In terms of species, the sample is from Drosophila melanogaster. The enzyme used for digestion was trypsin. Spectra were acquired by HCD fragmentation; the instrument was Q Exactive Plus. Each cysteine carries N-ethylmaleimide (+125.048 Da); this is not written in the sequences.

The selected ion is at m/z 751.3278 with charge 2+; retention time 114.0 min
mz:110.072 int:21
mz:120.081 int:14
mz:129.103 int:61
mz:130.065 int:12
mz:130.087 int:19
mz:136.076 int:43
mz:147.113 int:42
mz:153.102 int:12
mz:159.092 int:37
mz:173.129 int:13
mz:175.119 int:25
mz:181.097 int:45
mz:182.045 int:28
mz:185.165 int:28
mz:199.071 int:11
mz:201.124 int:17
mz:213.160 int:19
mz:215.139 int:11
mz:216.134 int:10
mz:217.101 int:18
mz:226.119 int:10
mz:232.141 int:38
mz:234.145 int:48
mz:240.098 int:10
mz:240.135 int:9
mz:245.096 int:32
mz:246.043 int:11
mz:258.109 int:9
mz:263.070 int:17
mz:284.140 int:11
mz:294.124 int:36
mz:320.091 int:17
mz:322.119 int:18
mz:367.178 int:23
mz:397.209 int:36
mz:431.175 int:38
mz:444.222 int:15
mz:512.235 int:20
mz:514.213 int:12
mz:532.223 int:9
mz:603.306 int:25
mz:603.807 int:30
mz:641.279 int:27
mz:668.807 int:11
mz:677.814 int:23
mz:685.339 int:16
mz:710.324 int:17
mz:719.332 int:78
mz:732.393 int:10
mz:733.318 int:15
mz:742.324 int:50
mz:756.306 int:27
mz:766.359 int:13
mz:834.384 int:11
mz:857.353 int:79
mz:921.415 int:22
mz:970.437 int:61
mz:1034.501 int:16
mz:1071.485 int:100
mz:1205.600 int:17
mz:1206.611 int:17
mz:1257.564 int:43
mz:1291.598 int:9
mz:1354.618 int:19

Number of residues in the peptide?
Number of residues: 12.

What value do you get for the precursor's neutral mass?
1500.641 Da; that is (m/z − 1.00728) times 2.

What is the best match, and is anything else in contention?
M[Oxidation]PWTITDEDYSK, 99%

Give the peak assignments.
129.103 -> y1-H2O, 130.087 -> y1-NH3, 136.076 -> Imm-Y, 147.113 -> y1, 159.092 -> Imm-W, 181.097 -> b2-CH4SO, 215.139 -> int. TI, 216.134 -> y2-H2O, 217.101 -> a2, 234.145 -> y2, 245.096 -> b2, 284.140 -> int. PW, 367.178 -> b3-CH4SO, 397.209 -> y3, 431.175 -> b3, 512.235 -> y4, 514.213 -> b4-H2O, 532.223 -> b4, 641.279 -> y5, 668.807 -> y11-H2O++, 677.814 -> y11++, 719.332 -> precursor-CH4SO++, 742.324 -> precursor-H2O++, 756.306 -> y6, 857.353 -> y7, 970.437 -> y8, 1071.485 -> y9, 1257.564 -> y10, 1354.618 -> y11

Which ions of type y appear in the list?
y1, y2, y3, y4, y5, y6, y7, y8, y9, y10 and y11.

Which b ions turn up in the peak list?
b2, b3 and b4.

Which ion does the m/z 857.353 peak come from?
m/z 857.353 is y7: the last 7 residues (TDEDYSK), charge 1+.